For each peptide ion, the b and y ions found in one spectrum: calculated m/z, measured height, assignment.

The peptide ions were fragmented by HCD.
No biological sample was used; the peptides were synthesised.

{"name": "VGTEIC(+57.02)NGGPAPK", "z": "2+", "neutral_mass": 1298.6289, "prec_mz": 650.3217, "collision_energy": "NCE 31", "mz_values": [147.11, 157.10, 244.17, 258.14, 315.20, 387.19, 400.69, 412.26, 457.23, 469.28, 500.27, 521.75, 526.30, 572.28, 600.79, 640.34, 800.37, 913.46, 1042.50, 1056.48, 1143.55, 1200.57], "intensity_values": [4, 8, 40, 11, 2, 14, 3, 8, 6, 7, 3, 2, 16, 4, 2, 27, 100, 61, 23, 2, 7, 17], "annotation": ["y1", "b2", "y2", "b3", "y3", "b4", "y8++", "y4", "y9++", "y5", "b5", "y10++", "y6", "y11++", "y12++", "y7", "y8", "y9", "y10", "b11", "y11", "y12"]}

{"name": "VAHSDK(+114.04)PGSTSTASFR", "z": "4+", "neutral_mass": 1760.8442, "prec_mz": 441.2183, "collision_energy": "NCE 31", "mz_values": [171.11, 175.12, 205.11, 240.63, 291.16, 308.17, 322.19, 376.69, 395.20, 409.22, 418.21, 425.21, 428.21, 453.73, 480.26, 497.24, 505.75, 510.23, 531.25, 547.76, 581.30, 591.28, 668.34, 677.32, 752.37, 769.38, 849.42, 906.44, 913.44, 993.47], "intensity_values": [4, 17, 5, 3, 4, 16, 21, 7, 5, 100, 2, 4, 1, 7, 71, 8, 3, 15, 1, 9, 29, 6, 9, 1, 11, 2, 1, 3, 2, 2], "annotation": ["b2", "y1", "y3++", "y4++", "y5++", "b3", "y2", "b6++", "b4", "y3", "y11+++", "b7++", "b12+++", "b8++", "y4", "b9++", "y10++", "b5", "y14+++", "b10++", "y5", "b11++", "y6", "b13++", "b6", "y7", "b7", "b8", "y9", "b9"]}

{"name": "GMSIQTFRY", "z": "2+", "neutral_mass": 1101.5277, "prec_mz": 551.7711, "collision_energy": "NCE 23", "mz_values": [182.08, 189.07, 276.10, 338.18, 357.68, 389.19, 414.22, 457.74, 461.23, 485.25, 517.24, 523.26, 586.30, 618.29, 714.36, 765.36, 827.44, 914.47, 921.46], "intensity_values": [7, 21, 25, 10, 9, 10, 8, 17, 10, 17, 7, 3, 50, 3, 100, 1, 20, 56, 7], "annotation": ["y1", "b2", "b3", "y2", "y5++", "b4", "y6++", "y7++", "b8++", "y3", "b5", "y8++", "y4", "b6", "y5", "b7", "y6", "y7", "b8"]}